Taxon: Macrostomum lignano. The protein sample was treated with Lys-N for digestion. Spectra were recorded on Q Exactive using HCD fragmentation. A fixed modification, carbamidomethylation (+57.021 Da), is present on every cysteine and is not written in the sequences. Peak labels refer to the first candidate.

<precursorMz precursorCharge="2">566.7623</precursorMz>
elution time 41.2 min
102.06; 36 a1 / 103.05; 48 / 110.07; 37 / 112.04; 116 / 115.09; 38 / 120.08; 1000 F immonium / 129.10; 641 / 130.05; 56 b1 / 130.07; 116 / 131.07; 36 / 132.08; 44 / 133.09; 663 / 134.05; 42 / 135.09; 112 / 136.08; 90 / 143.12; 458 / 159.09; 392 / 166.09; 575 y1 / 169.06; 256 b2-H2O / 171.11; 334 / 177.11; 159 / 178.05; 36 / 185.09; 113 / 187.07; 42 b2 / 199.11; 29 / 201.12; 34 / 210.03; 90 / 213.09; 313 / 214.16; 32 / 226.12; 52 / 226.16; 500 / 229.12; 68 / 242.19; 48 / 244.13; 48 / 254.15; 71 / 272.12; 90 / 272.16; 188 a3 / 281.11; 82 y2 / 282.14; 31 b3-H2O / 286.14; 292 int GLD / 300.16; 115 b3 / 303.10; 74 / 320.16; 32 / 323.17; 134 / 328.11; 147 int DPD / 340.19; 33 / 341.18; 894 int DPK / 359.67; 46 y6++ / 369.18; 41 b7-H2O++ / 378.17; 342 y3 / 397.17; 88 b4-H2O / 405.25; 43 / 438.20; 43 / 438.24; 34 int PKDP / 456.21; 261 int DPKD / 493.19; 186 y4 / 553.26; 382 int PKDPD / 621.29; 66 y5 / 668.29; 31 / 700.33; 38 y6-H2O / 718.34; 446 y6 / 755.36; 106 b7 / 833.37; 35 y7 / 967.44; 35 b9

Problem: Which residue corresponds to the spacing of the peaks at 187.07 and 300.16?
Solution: The spacing comes out at 113.09. That corresponds to leucine or isoleucine (L/I), residue mass 113.08.

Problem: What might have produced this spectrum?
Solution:
#1 (ac)-SGLDPKDPDF: 0.99

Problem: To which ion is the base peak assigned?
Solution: The ion F immonium gives the peak at m/z 120.08; it corresponds to the immonium ion of phenylalanine.